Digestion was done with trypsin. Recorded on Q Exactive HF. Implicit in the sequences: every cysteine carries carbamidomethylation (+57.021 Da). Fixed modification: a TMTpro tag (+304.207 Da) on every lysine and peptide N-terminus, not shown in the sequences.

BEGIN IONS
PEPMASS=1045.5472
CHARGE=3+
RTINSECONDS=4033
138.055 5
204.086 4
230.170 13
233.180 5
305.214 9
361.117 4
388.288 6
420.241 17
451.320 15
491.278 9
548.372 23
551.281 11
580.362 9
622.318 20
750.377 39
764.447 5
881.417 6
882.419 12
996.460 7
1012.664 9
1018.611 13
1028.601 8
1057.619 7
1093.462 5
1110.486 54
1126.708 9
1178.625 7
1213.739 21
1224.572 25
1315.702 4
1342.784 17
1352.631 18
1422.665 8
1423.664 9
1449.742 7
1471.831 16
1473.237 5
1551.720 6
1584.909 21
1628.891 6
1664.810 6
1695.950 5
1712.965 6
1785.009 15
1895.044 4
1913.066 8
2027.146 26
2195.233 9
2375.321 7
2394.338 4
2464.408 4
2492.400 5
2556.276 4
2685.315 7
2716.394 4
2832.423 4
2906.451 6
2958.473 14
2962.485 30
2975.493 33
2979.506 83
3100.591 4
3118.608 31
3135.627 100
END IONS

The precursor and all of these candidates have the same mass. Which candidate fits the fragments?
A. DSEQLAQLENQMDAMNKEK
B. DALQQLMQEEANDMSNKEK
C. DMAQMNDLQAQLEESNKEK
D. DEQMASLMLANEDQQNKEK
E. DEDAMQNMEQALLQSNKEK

Final answer: C, DMAQMNDLQAQLEESNKEK. Matched b and y ions: 5 for A, 7 for B, 16 for C, 5 for D and 7 for E.

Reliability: secure
Marked peaks: b7 at 1110.486, b4 at 750.377, y5 at 1213.739, y8 at 1584.909, b3 at 622.318, b1 at 420.241, y6 at 1342.784, y7 at 1471.831, y1 at 451.320, b2 at 551.281, tag ion at 305.214, y2 at 580.362, b10 M+1 at 1423.664, y4 at 1126.708, y3 at 1012.664, b10 at 1422.665, b5 at 881.417, y9 at 1712.965, b7-NH3 at 1093.462, y9-NH3 at 1695.950, y11-NH3 at 1895.044, internal MND at 361.117